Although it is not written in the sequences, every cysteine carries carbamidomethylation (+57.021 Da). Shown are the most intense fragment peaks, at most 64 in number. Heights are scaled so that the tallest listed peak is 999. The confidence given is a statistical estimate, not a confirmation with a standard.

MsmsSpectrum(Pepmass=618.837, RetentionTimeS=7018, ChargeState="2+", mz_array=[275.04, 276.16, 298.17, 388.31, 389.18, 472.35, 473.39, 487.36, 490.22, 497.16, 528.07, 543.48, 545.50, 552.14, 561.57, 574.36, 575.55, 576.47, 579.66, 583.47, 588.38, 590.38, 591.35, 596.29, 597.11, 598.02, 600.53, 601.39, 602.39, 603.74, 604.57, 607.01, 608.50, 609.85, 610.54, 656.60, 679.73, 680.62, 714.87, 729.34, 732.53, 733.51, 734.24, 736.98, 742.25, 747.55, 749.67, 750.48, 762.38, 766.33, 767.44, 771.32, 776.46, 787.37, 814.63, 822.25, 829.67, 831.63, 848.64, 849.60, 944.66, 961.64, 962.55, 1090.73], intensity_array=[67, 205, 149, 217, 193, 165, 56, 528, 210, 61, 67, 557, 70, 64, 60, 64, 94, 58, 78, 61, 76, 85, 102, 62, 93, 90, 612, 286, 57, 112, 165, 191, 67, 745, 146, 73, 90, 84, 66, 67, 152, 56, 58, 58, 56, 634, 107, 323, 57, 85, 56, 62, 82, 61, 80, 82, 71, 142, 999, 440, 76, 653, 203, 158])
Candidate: DCLTFLVLQK
Match confidence: near certain
Other contenders: none
Modifications: only the fixed ones; Bonds covered: 8 of 9; Precursor neutral mass: 1235.659 Da; Order not shown by the fragments: L8-Q9
Identified fragments: y3 = 388.31, y4 = 487.36, y5 = 600.53, y6 = 747.55, y7 = 848.64, y8 = 961.64, y9^2+ = 561.57, b2 = 276.16, b3 = 389.18, b4 = 490.22, b6 = 750.48, b9 = 1090.73, y5-NH3 = 583.47, b4-H2O or y8-H2O^2+ = 472.35, p-H2O^2+ = 609.85, y5 M+1 = 601.39, y7 M+1 = 849.60

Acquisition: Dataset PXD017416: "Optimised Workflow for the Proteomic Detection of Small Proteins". The sample was obtained from Bacillus subtilis subsp. subtilis str. 168. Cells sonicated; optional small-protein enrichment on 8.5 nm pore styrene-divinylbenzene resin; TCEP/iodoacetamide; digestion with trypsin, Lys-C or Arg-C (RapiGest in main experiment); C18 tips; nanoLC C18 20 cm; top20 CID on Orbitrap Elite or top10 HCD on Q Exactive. Proteins were digested with trypsin. The spectra were recorded with CID fragmentation. Fragment masses are of low resolution, good to about 0.5 m/z.